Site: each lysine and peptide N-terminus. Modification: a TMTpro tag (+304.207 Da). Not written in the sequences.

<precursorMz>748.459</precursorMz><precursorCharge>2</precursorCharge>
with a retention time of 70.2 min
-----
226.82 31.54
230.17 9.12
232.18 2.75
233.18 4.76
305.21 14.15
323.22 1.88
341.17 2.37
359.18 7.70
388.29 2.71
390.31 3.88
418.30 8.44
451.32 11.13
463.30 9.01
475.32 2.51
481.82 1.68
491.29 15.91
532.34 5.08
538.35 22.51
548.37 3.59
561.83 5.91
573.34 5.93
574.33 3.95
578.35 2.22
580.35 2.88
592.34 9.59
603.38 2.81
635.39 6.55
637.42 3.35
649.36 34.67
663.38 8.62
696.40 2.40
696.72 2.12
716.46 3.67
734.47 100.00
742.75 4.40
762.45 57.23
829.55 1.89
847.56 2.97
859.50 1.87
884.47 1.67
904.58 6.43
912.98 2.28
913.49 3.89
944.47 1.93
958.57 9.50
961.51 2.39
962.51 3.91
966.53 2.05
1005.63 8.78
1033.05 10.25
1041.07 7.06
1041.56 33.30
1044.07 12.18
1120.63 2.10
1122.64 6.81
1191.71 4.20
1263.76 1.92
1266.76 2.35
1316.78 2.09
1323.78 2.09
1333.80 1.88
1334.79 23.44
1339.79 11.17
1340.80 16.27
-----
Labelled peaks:
305.21,whole tag
451.32,y(1)
463.30,a(1)
491.29,b(1)
538.35,y(2)
574.33,b(2)-18
592.34,b(2)
637.42,y(3)
649.36,b(3)
716.46,y(4)-18
734.47,y(4)
762.45,b(4)
829.55,y(5)-18
847.56,y(5)
859.50,b(5)
904.58,y(6)
958.57,b(6)
1005.63,y(7)
Leading candidate: WTGIPVSK
Chance of being right: 0.99
Also possible: none
Mods: only the fixed ones | Elemental formula: C58[13C]14H116N12[15N]4O17 | Theoretical neutral mass: 1494.9055 Da | Explained intensity: 52% | Bond coverage: 7 of 7 | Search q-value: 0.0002 | Source protein: Chaperone protein ClpB (clpB, Q6MIV0) | Location: 545-552 | Measured neutral mass: 1494.903 Da | Order taken from the database: none

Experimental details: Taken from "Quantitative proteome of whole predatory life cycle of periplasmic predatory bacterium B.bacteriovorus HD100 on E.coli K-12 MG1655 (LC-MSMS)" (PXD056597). Sample organism: Bdellovibrio bacteriovorus HD100. Recorded for this sample: strain: HD100 and K-12 MG1655; material: cell pellet; genotype: wild type; medium: Ca/HEPES buffer. Digest: trypsin. The experiment used Orbitrap Fusion Lumos as its mass spectrometer.